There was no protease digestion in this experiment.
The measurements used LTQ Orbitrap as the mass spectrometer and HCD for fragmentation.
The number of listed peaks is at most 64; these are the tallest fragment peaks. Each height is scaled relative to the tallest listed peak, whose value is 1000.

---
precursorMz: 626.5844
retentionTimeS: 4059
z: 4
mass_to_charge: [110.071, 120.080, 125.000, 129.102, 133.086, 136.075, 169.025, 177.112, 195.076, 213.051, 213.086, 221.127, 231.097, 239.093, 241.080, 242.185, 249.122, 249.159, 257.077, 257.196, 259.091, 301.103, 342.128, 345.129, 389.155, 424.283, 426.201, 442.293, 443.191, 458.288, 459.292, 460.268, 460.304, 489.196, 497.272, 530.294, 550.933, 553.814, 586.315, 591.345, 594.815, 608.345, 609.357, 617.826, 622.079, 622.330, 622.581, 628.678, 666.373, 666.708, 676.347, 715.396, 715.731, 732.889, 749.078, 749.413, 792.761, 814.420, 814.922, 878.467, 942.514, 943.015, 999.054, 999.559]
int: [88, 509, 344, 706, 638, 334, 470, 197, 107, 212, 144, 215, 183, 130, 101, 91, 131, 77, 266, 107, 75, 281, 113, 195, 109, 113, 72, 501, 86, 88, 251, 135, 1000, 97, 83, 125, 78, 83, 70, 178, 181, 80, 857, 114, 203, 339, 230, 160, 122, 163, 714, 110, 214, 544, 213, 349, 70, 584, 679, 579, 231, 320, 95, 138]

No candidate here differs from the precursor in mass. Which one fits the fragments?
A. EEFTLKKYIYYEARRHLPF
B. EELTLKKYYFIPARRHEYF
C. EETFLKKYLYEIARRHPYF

C

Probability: 99%
Fragment assignments: 110.071 = imm. H; 120.080 = imm. F; 136.075 = imm. Y; 221.127 = int. TF-CO; 231.097 = a2; 241.080 = b2-H2O; 242.185 = int. LK; 249.122 = int. TF; 257.196 = int. KK; 259.091 = b2; 342.128 = b3-H2O; 426.201 = y3; 489.196 = b4-H2O; 530.294 = y8++; 594.815 = y9++; 622.079 = precursor-H2O++++; 622.330 = precursor-NH3++++; 622.581 = precursor-NH3++++ M+1; 628.678 = y14+++; 666.373 = y15+++; 666.708 = y15+++ M+1; 676.347 = y10++; 715.396 = y16+++; 715.731 = y16+++ M+1; 732.889 = y11++; 749.078 = y17+++; 749.413 = y17+++ M+1; 814.420 = y12++; 814.922 = b13++; 878.467 = y13++; 942.514 = y14++; 943.015 = y14++ M+1; 999.054 = y15++; 999.559 = y15++ M+1